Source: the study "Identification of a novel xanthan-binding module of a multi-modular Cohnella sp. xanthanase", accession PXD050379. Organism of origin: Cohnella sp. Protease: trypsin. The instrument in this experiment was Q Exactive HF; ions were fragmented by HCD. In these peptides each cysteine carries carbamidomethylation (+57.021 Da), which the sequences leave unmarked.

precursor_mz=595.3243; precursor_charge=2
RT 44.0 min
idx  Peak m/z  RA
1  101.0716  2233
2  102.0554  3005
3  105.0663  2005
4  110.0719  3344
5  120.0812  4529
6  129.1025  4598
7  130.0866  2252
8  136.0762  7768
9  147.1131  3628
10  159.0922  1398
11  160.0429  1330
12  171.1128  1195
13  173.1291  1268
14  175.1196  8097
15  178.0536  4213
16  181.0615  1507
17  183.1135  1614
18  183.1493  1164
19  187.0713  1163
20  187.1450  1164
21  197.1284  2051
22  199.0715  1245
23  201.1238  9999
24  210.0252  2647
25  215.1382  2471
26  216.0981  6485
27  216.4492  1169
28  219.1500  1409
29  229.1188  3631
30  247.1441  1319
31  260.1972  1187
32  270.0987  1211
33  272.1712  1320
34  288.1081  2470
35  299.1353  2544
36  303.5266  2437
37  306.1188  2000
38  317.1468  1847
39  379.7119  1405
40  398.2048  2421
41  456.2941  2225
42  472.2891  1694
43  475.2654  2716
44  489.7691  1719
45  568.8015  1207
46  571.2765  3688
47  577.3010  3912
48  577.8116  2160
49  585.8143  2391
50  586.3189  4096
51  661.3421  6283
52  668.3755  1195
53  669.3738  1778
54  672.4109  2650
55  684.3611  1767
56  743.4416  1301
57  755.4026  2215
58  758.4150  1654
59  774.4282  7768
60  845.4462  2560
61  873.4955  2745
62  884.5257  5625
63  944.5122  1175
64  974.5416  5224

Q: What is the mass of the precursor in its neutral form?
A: Computed: 1188.634 Da. Method: (m/z − 1.00728) × 2.

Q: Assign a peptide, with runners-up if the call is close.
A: SQTVIWSGGVR
Estimated probability: 99%

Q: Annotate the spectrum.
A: 175.1196 [y1 +R]; 475.2654 [y5]; 661.3421 [y6 +W]; 774.4282 [y7 +I]; 873.4955 [y8 +V]; 974.5416 [y9 +T]; 216.0981 [b2 +SQ]; 317.1468 [b3 +T]; 199.0715 [b2-NH3]; 299.1353 [b3-H2O]; 398.2048 [b4-H2O]; 586.3189 [prec-H2O++]; 101.0716 [Imm-Q]; 159.0922 [Imm-W]

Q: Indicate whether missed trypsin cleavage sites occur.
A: No site was missed.

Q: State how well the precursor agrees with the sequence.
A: The calculated m/z equals 595.3198; accordingly, the error equals +7.5 ppm.

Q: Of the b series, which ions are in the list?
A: b2 and b3.